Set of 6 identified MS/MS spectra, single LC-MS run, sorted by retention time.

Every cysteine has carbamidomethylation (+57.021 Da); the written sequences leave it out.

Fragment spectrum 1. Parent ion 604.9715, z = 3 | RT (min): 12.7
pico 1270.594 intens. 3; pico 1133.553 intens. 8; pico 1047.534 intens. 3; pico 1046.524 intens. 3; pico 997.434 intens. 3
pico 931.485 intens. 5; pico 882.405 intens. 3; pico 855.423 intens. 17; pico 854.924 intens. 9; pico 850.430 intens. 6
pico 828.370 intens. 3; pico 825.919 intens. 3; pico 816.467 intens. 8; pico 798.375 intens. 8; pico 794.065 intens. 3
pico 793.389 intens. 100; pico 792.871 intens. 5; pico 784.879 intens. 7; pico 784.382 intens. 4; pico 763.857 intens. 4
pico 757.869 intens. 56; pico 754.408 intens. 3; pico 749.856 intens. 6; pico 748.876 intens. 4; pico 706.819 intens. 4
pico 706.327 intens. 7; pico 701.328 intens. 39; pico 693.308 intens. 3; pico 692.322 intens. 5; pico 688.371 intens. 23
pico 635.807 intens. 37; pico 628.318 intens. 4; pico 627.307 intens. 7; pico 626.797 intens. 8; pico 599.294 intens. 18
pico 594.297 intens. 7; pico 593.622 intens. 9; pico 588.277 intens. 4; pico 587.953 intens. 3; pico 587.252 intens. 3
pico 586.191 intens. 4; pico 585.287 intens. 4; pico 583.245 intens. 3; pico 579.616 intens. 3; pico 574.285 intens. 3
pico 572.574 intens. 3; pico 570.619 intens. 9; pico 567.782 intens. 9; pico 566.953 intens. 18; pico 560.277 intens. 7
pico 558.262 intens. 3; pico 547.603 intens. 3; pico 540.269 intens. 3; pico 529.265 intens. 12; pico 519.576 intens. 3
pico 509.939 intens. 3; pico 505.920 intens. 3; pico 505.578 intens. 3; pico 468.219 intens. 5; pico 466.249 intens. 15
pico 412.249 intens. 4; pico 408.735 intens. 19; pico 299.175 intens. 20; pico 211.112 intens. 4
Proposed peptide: NLAIMHSDDKKEQQR - high, 99%
Formula: C74H125N25O26S | Bond coverage: 11 of 14 | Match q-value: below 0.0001 | Order not shown by the fragments: E12-R15
Peaks accounted for:
299.175 → b3
408.735 → y6 2+
412.249 → b4
466.249 → y7 2+
529.265 → y13 3+
560.277 → y4
566.953 → y14 3+
599.294 → precursor-NH3 3+
626.797 → y10-H2O 2+
627.307 → b11 2+
635.807 → y10 2+
688.371 → y5
692.322 → y11-H2O 2+
701.328 → y11 2+
748.876 → y12-H2O 2+
757.869 → y12 2+
784.382 → y13-H2O 2+
784.879 → y13-NH3 2+
793.389 → y13 2+
816.467 → y6
882.405 → b8
931.485 → y7
997.434 → b9
1046.524 → y8
1047.534 → y8 13C
1133.553 → y9
1270.594 → y10

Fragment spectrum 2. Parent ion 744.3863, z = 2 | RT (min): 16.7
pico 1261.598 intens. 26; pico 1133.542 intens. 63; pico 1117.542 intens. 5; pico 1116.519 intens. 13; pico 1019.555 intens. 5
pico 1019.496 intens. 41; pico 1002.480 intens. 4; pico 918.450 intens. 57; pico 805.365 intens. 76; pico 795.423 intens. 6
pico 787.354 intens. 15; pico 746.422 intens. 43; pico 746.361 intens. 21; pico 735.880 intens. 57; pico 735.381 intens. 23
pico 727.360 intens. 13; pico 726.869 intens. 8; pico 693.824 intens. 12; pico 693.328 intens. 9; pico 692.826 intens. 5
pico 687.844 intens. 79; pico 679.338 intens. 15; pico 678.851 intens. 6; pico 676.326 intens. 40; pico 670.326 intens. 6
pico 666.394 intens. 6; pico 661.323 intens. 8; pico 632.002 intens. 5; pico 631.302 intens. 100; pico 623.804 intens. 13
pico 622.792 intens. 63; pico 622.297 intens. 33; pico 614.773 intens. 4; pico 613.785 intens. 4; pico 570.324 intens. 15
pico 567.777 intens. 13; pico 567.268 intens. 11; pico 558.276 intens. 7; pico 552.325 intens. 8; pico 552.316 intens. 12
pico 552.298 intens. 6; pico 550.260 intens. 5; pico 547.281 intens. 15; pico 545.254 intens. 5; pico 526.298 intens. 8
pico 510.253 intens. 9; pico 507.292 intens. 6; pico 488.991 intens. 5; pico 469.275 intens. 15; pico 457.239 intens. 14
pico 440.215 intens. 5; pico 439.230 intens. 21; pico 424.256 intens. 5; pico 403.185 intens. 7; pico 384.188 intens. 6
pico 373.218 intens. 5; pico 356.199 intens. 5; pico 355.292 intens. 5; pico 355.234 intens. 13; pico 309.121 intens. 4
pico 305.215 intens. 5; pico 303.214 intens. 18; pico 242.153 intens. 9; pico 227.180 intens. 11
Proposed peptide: ILQNTIEEEDKR - high, 99%
Formula: C62H106N18O24 | Bond coverage: 9 of 11 | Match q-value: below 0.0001 | Order not shown by the fragments: E9-D10, K11-R12
Peaks accounted for:
303.214 → y2
355.234 → b3
403.185 → y6 2+
457.239 → int. LQNT
469.275 → b4
510.253 → y8 2+
547.281 → y4
552.316 → b5-H2O
567.268 → y9 2+
570.324 → b5
622.297 → y10-H2O 2+
622.792 → y10-NH3 2+
631.302 → y10 2+
676.326 → y5
687.844 → y11 2+
735.381 → precursor-H2O 2+
735.880 → precursor-NH3 2+
787.354 → y6-H2O
795.423 → b7-NH3
805.365 → y6
918.450 → y7
1002.480 → y8-NH3
1019.496 → y8
1116.519 → y9-NH3
1133.542 → y9
1261.598 → y10

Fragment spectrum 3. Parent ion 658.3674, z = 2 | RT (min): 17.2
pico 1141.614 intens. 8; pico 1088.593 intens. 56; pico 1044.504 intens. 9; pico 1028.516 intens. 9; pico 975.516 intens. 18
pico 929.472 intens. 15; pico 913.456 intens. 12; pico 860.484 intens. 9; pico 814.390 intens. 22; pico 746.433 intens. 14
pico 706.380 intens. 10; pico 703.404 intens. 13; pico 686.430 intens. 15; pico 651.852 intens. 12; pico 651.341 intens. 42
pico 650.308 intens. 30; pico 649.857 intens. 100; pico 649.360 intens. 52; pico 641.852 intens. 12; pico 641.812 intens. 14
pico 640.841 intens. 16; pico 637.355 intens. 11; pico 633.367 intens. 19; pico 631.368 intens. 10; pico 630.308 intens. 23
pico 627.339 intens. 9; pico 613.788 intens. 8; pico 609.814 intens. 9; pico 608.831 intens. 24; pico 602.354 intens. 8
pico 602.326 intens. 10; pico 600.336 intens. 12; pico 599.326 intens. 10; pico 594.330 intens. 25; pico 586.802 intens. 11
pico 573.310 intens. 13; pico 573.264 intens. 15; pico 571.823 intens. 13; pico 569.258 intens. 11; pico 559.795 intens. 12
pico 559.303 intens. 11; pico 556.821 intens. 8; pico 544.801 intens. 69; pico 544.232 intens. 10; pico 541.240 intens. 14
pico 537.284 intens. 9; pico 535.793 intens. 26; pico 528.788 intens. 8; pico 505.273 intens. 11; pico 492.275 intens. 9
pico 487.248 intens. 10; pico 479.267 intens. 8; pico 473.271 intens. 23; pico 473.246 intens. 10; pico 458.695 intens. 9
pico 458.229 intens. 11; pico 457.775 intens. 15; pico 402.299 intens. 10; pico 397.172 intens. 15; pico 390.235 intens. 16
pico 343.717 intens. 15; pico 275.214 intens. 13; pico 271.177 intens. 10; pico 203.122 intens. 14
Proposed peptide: GKSEIDRELLR - fairly high, 90%
Formula: C55H98N18O19 | Bond coverage: 4 of 10 | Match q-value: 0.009 | Order not shown by the fragments: G1-E4, I5-D6, R7-E8
Peaks accounted for:
271.177 → y2-NH3
343.717 → y5 2+
457.775 → y7 2+
458.229 → b8 2+
630.308 → b6
649.360 → precursor-H2O 2+
649.857 → precursor-NH3 2+
686.430 → y5
1141.614 → b10

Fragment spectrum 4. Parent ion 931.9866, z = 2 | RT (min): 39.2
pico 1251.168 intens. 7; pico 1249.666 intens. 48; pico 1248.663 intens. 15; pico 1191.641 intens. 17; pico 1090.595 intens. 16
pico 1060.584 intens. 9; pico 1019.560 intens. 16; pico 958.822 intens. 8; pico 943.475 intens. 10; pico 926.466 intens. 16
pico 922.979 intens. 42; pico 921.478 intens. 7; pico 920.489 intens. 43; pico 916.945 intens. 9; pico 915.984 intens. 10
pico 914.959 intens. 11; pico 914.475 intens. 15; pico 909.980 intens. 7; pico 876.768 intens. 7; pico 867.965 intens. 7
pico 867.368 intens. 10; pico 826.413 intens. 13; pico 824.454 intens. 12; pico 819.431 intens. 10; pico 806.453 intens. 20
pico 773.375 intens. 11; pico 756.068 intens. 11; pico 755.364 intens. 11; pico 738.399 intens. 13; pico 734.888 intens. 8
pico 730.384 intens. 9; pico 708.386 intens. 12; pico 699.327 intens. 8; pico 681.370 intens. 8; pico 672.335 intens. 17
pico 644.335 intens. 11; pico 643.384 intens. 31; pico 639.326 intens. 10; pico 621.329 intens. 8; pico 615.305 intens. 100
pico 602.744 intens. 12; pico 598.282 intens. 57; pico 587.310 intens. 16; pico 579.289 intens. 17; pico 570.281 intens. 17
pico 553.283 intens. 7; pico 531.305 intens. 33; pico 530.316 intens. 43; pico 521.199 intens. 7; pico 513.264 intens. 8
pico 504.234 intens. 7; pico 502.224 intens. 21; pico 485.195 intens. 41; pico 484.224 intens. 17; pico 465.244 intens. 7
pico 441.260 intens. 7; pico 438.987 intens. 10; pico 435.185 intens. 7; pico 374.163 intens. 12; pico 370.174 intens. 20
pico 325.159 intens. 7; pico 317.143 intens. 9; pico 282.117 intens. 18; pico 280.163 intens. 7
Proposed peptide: GASTANIGTAVNYINQIR - high, 99%
Formula: C79H131N25O27 | Bond coverage: 11 of 17 | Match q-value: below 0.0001 | Order not shown by the fragments: G1-A2, S3-T4, I14-R18
Peaks accounted for:
317.143 → b4
370.174 → b5-H2O
374.163 → int. STAN
485.195 → b6-NH3
502.224 → b6
587.310 → a7
598.282 → b7-NH3
615.305 → b7
643.384 → y5
644.335 → a8
672.335 → b8
681.370 → y12 2+
738.399 → y13 2+
755.364 → b9-H2O
773.375 → b9
806.453 → y6
867.965 → y16 2+
920.489 → y7
922.979 → precursor-H2O 2+
943.475 → b11
1019.560 → y8
1090.595 → y9
1191.641 → y10
1248.663 → y11

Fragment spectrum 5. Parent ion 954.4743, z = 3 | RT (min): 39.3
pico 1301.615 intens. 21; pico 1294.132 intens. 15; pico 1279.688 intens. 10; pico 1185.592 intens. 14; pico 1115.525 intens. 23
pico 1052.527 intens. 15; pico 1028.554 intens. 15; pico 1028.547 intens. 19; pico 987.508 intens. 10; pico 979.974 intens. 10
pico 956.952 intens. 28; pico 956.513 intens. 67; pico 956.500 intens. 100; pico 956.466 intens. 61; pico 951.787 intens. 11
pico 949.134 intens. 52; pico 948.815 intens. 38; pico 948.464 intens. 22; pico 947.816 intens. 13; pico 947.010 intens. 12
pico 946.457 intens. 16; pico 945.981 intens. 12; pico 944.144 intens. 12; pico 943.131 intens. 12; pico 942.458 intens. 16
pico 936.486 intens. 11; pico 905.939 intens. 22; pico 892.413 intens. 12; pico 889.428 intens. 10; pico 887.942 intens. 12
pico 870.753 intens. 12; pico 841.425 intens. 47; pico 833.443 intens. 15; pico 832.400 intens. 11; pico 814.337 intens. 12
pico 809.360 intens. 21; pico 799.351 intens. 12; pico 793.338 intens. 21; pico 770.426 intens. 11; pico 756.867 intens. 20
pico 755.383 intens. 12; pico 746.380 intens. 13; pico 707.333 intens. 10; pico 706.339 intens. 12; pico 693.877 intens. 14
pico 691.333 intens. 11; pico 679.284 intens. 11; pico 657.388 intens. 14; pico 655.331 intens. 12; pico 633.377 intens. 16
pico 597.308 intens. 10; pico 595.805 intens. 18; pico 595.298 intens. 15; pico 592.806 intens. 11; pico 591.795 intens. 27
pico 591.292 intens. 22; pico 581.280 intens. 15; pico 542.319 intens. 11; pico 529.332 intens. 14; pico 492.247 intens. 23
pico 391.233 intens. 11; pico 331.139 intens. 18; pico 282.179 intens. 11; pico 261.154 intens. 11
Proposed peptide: KFTDQADYVILGTGYHYQEPQFLK - fairly high, 90%
Formula: C134H193N31O39 | Bond coverage: 10 of 23 | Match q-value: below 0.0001 | Order not shown by the fragments: K1-D4, Q5-A6, V9-I10, L11-G14, Y17-E19, P20-F22, L23-K24
Peaks accounted for:
492.247 → b4
591.292 → b10 2+
591.795 → b10 2+ 13C
595.298 → y9 2+
595.805 → y9 2+ 13C
691.333 → b6
746.380 → b14-H2O 2+
755.383 → b14 2+
832.400 → y14-NH3 2+
947.010 → y16 2+
948.464 → precursor-H2O 3+
948.815 → precursor-NH3 3+
1028.547 → y17 2+
1052.527 → y8
1115.525 → b19 2+
1185.592 → y20 2+
1301.615 → b22 2+

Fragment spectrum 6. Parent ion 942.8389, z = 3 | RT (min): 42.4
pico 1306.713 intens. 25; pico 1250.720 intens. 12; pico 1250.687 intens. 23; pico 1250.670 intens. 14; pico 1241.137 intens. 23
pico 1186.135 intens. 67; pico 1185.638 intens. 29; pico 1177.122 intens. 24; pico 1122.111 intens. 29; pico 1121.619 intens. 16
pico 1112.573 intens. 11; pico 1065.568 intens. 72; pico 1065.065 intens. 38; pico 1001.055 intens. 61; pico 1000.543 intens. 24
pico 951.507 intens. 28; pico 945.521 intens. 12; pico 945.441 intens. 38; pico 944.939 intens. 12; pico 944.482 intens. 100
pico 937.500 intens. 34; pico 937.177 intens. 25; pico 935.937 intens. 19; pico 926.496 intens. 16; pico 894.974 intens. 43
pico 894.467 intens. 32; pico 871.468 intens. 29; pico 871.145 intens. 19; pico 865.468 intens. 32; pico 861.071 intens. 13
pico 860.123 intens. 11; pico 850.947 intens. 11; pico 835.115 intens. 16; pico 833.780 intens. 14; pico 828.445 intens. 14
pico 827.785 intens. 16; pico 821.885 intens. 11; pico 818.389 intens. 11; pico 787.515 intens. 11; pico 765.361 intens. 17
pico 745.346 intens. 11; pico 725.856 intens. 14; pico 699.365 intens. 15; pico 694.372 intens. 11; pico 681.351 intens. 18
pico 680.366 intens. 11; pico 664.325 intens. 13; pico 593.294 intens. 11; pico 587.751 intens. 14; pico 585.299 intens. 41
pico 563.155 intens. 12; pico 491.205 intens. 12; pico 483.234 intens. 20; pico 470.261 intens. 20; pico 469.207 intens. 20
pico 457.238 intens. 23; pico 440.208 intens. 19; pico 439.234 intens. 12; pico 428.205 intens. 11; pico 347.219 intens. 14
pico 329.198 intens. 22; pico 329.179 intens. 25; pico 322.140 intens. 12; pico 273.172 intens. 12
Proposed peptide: SQLQQLEVISGLSAEEAKEQLVEGLK - fairly high, 90%
Formula: C122H208N32O44 | Bond coverage: 10 of 25 | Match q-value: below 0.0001 | Order not shown by the fragments: S1-Q2, G11-L21, V22-K26
Peaks accounted for:
273.172 → y5 2+
329.179 → b3
439.234 → b4-H2O
440.208 → b4-NH3
457.238 → b4
470.261 → int. QLEV
585.299 → b5
680.366 → b6-H2O
681.351 → b6-NH3
850.947 → y16 2+
871.145 → y24 3+
894.467 → y17 2+
894.974 → y17 2+ 13C
926.496 → b8
937.177 → precursor-NH3 3+
1000.543 → y19 2+
1065.065 → y20 2+
1065.568 → y20 2+ 13C
1121.619 → y21 2+
1122.111 → y21 2+ 13C
1177.122 → y22-NH3 2+
1185.638 → y22 2+
1186.135 → y22 2+ 13C
1241.137 → y23-NH3 2+

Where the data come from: Biological source: Flavobacterium sp. F52. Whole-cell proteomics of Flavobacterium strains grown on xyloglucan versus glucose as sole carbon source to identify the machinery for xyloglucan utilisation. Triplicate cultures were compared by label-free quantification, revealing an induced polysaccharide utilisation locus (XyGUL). The sample: strain: DSM2064 (UW101); material: whole cells; medium: minimal A medium with xyloglucan. The peptides come from proteins digested with trypsin. Tandem mass spectra were obtained on Orbitrap Fusion.